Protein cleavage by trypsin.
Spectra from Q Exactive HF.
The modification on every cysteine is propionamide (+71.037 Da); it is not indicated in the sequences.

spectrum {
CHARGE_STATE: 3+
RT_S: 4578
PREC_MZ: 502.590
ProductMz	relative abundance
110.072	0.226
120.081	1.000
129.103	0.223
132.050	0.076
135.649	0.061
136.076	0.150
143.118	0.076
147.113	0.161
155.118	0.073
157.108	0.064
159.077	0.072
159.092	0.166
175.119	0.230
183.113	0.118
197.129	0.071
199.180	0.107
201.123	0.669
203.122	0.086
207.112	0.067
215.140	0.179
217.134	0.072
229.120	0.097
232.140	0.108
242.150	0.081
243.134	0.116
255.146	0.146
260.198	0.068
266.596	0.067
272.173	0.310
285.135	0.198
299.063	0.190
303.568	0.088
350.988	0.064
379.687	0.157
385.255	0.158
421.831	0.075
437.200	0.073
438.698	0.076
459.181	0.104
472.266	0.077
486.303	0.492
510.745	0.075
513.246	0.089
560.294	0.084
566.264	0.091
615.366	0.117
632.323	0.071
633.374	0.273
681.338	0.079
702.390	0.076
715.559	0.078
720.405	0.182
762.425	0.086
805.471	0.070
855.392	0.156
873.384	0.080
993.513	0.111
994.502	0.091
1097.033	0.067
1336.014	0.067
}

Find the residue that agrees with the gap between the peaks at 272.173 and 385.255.
The step is 113.082; leucine or isoleucine (L/I) has residue mass 113.084 and matches it.

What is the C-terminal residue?
That is arginine (R).

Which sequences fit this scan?
DLFHCVSFTLPR
Est. probability: 99%

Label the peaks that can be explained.
immonium H 110.072 | immonium F 120.081 | y1-H2O 157.108 | y1 175.119 | internal TL-H2O 197.129 | a2 201.123 | internal TL 215.140 | b2 229.120 | y2-NH3 255.146 | y2 272.173 | internal FH 285.135 | y3 385.255 | b7 2+ 437.200 | internal FHC 459.181 | y4 486.303 | b4 513.246 | y5-H2O 615.366 | y5 633.374 | y6-H2O 702.390 | y6 720.405 | b7-H2O 855.392 | b7 873.384 | y8 993.513